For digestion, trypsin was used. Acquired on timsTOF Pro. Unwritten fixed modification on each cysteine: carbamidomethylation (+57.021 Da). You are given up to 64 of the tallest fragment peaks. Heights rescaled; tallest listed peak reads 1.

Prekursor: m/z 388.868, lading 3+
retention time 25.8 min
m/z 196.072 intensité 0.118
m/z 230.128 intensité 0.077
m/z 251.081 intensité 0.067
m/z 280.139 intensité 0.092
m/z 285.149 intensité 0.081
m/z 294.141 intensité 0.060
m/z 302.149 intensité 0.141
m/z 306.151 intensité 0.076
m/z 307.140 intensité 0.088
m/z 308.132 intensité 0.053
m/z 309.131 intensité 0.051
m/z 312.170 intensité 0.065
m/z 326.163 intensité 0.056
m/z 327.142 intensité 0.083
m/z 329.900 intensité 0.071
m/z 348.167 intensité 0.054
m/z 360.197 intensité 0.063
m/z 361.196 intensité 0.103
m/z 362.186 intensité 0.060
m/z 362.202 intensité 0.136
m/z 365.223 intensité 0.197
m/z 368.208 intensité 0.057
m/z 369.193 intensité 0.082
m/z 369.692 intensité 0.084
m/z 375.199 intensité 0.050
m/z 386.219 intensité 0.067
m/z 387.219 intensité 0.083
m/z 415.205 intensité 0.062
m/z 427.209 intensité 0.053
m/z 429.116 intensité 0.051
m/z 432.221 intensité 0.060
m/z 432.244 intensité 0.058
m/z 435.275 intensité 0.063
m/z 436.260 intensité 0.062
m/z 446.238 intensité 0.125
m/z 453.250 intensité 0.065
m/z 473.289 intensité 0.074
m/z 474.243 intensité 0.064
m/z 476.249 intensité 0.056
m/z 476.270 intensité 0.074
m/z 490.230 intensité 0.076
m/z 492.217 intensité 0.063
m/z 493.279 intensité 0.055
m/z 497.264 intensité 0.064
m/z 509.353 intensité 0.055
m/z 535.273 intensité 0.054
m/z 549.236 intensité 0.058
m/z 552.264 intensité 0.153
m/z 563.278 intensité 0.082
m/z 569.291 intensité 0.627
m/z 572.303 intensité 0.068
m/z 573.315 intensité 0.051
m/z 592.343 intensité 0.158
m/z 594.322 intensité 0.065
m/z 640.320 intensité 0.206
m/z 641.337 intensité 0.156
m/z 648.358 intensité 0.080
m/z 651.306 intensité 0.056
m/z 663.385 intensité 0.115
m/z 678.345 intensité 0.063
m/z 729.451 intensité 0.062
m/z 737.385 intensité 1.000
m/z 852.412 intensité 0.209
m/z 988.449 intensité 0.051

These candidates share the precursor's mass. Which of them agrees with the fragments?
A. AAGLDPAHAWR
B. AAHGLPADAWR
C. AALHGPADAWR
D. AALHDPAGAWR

Best fit: A
Matched b and y ion counts: 8 for A, 3 for B, 2 for C and 2 for D.

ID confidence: high
Assignments: 280.139: internal AHA; 285.149: y4^2; 361.196: y2; 369.193: y6^2; 415.205: y3-17; 432.244: y3; 474.243: y8-18^2; 552.264: y4-17; 569.291: y4; 640.320: y5; 737.385: y6; 852.412: y7